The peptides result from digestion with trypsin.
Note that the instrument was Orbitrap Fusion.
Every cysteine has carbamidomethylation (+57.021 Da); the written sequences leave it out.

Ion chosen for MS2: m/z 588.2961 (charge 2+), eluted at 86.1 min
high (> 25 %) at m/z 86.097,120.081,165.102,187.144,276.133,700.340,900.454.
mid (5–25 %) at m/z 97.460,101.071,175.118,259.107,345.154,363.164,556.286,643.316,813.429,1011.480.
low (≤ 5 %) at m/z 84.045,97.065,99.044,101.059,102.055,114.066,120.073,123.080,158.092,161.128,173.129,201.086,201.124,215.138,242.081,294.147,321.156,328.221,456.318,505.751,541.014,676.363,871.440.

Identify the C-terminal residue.
Arginine, symbol R.

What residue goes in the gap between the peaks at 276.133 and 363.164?
That is a gap of 87.031, so it matches serine (S) (residue mass 87.032).

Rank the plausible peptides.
{"FQSLGSAFYR": "secure"}

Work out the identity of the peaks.
* 120.08 = imm. F
* 900.45 = y8
* 700.34 = y6
* 86.10 = imm. L/I
* 276.13 = b2
* 813.43 = y7
* 259.11 = b2-NH3
* 345.15 = b3-H2O
* 643.32 = y5
* 175.12 = y1
* 101.07 = imm. Q
* 363.16 = b3
* 1011.48 = y9-NH3
* 556.29 = y4
* 84.05 = imm. Q-NH3
* 505.75 = y9-H2O++
* 173.13 = int. SL-CO
* 201.12 = int. SL
* 321.16 = y2-NH3
* 158.09 = y1-NH3

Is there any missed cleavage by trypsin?
No missed sites.